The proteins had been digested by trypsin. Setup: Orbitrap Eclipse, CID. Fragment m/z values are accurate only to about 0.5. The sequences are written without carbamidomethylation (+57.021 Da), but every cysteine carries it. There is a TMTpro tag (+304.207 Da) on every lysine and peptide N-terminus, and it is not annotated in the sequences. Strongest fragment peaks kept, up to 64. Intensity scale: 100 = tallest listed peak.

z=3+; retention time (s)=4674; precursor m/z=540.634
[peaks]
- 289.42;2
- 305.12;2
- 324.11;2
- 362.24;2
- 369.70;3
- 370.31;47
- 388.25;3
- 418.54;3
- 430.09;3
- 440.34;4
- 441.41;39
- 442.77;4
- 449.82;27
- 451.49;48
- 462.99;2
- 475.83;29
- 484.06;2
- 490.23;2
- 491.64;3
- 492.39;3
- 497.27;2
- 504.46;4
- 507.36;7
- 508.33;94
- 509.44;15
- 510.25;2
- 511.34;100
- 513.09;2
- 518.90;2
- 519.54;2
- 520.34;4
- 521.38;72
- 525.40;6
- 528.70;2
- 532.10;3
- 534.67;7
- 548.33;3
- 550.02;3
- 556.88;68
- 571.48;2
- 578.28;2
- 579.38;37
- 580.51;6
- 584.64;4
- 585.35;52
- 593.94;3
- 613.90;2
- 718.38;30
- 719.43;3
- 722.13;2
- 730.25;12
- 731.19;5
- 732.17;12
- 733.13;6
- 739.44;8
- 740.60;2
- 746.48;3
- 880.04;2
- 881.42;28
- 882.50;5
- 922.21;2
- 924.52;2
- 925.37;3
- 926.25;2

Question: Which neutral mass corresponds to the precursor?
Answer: M = (m/z − 1.00728) × 3 = 1618.880 Da.

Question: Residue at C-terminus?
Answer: The residue is lysine (K).

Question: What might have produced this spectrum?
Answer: GWGLYCAGK
Posterior probability: 99%

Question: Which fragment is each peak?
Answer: 508.33 y2, 521.38 b6(2+), 556.88 b7(2+), 585.35 b8(2+), 451.49 y1 or y5(2+), 370.31 y4(2+), 441.41 b5(2+), 579.38 y3, 718.38 b4, 881.42 b5, 509.44 y2 M+1, 739.44 y4, 580.51 y3 M+1, 882.50 b5 M+1, 520.34 a2, 548.33 b2, 719.43 b4 M+1, 362.24 b1, 740.60 y4 M+1

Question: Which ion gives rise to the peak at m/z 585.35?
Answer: The peak at m/z 585.35 is assigned to b8(2+), which represents the first 8 residues (GWGLYCAG), charge 2+.

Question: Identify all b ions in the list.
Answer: b1, b2, b4, b5, b6, b7 and b8.